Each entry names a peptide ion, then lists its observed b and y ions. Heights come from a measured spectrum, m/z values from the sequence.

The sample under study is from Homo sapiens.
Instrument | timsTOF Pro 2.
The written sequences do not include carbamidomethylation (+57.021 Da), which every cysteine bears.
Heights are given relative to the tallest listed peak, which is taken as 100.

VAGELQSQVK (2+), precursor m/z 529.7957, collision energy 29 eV
(228.134, 42%) = b3; (461.272, 35%) = y4; (589.330, 52%) = y5; (702.414, 53%) = y6;
(831.457, 55%) = y7; (888.479, 100%) = y8; (959.516, 40%) = y9

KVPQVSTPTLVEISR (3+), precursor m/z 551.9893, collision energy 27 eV
(375.235, 6%) = y3; (457.769, 27%) = y8(2+); (469.769, 21%) = b9(2+); (504.278, 49%) = y4;
(552.350, 16%) = b5; (603.346, 100%) = y5; (639.382, 17%) = b6; (640.366, 16%) = b12(2+);
(713.899, 32%) = y13(2+); (716.430, 29%) = y6; (740.424, 8%) = b14(2+); (740.430, 27%) = b7;
(817.478, 25%) = y7; (914.531, 13%) = y8; (938.531, 15%) = b9; (1015.578, 17%) = y9;
(1051.615, 6%) = b10; (1102.610, 3%) = y10

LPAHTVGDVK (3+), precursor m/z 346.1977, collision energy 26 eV
(246.181, 85%) = y2; (361.208, 100%) = y3; (418.230, 90%) = y4; (419.240, 57%) = b4;
(517.298, 46%) = y5; (618.346, 51%) = y6; (619.356, 51%) = b6; (755.405, 45%) = y7

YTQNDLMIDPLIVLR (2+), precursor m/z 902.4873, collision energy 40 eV
(265.118, 52%) = b2; (387.271, 40%) = y3; (500.355, 62%) = y4; (507.220, 53%) = b4;
(622.247, 100%) = b5; (710.492, 31%) = y6; (735.331, 38%) = b6; (825.519, 83%) = y7;
(866.371, 45%) = b7; (938.603, 68%) = y8; (979.455, 83%) = b8; (1069.644, 34%) = y9;
(1094.482, 48%) = b9; (1182.728, 32%) = y10; (1297.755, 52%) = y11; (1411.798, 30%) = y12;
(1417.703, 35%) = b12; (1516.772, 45%) = b13

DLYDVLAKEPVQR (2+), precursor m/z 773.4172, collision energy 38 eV
(499.299, 100%) = y4; (507.209, 60%) = b4; (606.277, 44%) = b5; (628.341, 38%) = y5;
(719.361, 12%) = b6; (756.436, 49%) = y6; (790.398, 22%) = b7; (827.473, 53%) = y7;
(940.557, 78%) = y8; (1039.626, 28%) = y9; (1047.536, 21%) = b9; (1154.653, 45%) = y10;
(1317.716, 5%) = y11

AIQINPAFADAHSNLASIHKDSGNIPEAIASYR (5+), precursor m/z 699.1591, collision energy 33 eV
(313.187, 28%) = b3; (338.182, 50%) = y2; (425.214, 43%) = y3; (453.738, 100%) = y8(2+);
(496.251, 57%) = y4; (540.314, 25%) = b5; (609.336, 63%) = y5; (680.373, 59%) = y6;
(760.889, 58%) = y14(2+); (809.415, 31%) = y7; (906.468, 78%) = y8; (929.476, 66%) = y17(2+);
(1180.093, 32%) = b23(2+); (1450.707, 24%) = b14

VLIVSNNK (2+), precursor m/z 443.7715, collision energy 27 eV
(213.160, 8%) = b2; (261.156, 10%) = y2; (326.244, 4%) = b3; (375.199, 14%) = y3;
(425.312, 5%) = b4; (462.231, 43%) = y4; (561.299, 100%) = y5; (674.383, 76%) = y6;
(787.467, 20%) = y7

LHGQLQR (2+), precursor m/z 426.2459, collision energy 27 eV
(251.150, 33%) = b2; (416.262, 25%) = y3; (436.230, 29%) = b4; (544.320, 41%) = y4;
(601.342, 100%) = y5; (738.401, 42%) = y6

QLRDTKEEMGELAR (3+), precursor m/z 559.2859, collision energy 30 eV
(246.156, 10%) = y2; (359.240, 8%) = y3; (371.714, 10%) = b6(2+); (398.251, 9%) = b3;
(403.197, 10%) = y7(2+); (436.235, 17%) = b7(2+); (488.283, 30%) = y4; (500.757, 29%) = b8(2+);
(513.278, 30%) = b4; (531.766, 14%) = y9(2+); (545.304, 100%) = y5; (566.277, 55%) = b9(2+);
(582.290, 17%) = y10(2+); (594.788, 18%) = b10(2+); (614.326, 19%) = b5; (659.309, 10%) = b11(2+);
(676.345, 51%) = y6; (717.854, 9%) = y12(2+); (742.421, 37%) = b6; (774.396, 11%) = y13(2+);
(805.387, 40%) = y7; (871.463, 17%) = b7; (934.430, 45%) = y8; (1000.506, 10%) = b8;
(1062.525, 7%) = y9; (1163.573, 13%) = y10

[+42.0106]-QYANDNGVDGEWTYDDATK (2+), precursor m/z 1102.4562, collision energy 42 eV
(248.160, 34%) = y2; (319.198, 32%) = y3; (434.225, 68%) = y4; (549.251, 67%) = y5;
(712.315, 70%) = y6; (805.311, 61%) = b7; (813.362, 100%) = y7; (904.380, 42%) = b8;
(999.442, 55%) = y8; (1019.406, 27%) = b9; (1076.428, 34%) = b10; (1128.484, 30%) = y9;
(1185.506, 95%) = y10; (1205.471, 17%) = b11; (1300.533, 55%) = y11; (1399.601, 45%) = y12